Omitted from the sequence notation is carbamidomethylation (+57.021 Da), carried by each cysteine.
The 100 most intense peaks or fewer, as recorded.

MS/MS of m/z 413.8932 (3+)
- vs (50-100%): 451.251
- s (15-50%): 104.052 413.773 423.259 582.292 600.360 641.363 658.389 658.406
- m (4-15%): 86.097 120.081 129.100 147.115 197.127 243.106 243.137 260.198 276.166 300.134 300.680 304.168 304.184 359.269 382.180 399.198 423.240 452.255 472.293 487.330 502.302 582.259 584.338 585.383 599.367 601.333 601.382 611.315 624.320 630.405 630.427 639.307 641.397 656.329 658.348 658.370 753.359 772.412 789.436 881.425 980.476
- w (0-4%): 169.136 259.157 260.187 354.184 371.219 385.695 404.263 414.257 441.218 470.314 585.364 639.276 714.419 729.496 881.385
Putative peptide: RFFMGNQVLK
ID confidence: 0.99
Close rivals: none
PTMs: none | Chemical formula: C57H90N16O13S | Theoretical neutral mass: 1238.6594 Da | Precursor mass error: -1.3 ppm | From protein: X-ray repair cross-complementing protein 5 (XRCC5, P13010) | Protein positions: 354-363 | Residues the ladder does not order: R1-F2
Fragment annotation: 86.097 is Imm-L/I, 104.052 is Imm-M, 120.081 is Imm-F, 147.115 is y1, 260.198 is y2, 300.134 is int GNQ, 304.184 is b2, 359.269 is y3, 423.259 is a3, 441.218 is b7^2+, 451.251 is b3, 452.255 is b3 isotope, 487.330 is y4, 582.292 is b4, 584.338 is y5-17, 601.382 is y5, 611.315 is a5, 639.307 is b5, 641.363 is y6-17, 658.389 is y6, 753.359 is b6, 772.412 is y7-17, 789.436 is y7, 881.425 is b7, 980.476 is b8

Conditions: Biological source: Homo sapiens. Conditions of this sample: material: induced pluripotent stem cells; strain: 32R1-P32. The proteins underwent trypsin digestion. The spectra were recorded on TripleTOF 5600.